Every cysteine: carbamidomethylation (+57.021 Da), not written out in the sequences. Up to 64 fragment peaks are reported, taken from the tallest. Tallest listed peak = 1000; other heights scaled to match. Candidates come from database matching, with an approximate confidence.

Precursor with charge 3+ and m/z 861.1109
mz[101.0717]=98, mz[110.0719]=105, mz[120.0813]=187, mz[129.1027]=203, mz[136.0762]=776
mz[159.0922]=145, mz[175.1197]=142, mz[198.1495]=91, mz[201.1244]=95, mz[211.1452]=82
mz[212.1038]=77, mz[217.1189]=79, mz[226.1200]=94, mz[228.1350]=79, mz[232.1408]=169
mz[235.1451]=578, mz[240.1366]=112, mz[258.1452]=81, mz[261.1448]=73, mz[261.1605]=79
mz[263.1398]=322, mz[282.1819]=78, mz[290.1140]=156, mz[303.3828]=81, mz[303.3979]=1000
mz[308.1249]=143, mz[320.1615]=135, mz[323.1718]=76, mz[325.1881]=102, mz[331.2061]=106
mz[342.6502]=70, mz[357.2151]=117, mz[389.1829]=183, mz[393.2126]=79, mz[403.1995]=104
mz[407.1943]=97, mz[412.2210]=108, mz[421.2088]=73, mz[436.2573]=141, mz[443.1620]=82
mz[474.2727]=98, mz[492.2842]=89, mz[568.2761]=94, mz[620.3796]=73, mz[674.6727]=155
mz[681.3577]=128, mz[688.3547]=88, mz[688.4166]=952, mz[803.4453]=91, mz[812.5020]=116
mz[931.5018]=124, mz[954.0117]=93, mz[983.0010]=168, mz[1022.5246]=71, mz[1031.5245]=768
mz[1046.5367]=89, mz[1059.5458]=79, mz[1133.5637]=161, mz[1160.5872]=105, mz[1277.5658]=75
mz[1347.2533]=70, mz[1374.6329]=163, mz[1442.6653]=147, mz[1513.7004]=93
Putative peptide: VYGSLPPGAILAGHDSDQDPIFVGR
Assignment confidence: 0.99
Mods: none
Error: +5.3 ppm
Matched intensity: 63%
Cleavages seen: 15 of 24
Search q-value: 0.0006
Species: Drosophila melanogaster
Termini: one end was not made by the enzyme
Stretches of unproven order: V1-Y2, P7-L11, G13-D15, P20-F22
Interpreted peaks:
- 175.1197: y_1
- 232.1408: y_2
- 331.2061: y_3
- 688.4166: y_6
- 803.4453: y_7
- 931.5018: y_8
- 1046.5367: y_9
- 1133.5637: y_10
- 1442.6653: y_13
- 1513.7004: y_14
- 983.0010: y_19^2+
- 1031.5245: y_20^2+
- 263.1398: b_2
- 320.1615: b_3
- 407.1943: b_4
- 1022.5246: y_20-H2O^2+
- 389.1829: b_4-H2O
- 235.1451: a_2
- 201.1244: int. SL
- 211.1452: int. LP
- 226.1200: int. PGA
- 240.1366: int. GSL-H2O
- 258.1452: int. GSL
- 261.1605: int. IF
- 290.1140: int. YGS-H2O
- 308.1249: int. YGS
- 323.1718: int. PPGA
- 421.2088: int. YGSL
- 436.2573: int. PPGAI
- 101.0717: immonium Q
- 110.0719: immonium H
- 120.0813: immonium F
- 136.0762: immonium Y

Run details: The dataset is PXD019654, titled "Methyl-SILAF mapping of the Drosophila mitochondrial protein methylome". Species sampled: Drosophila melanogaster. enzyme=trypsin. Ion dissociation was performed by HCD.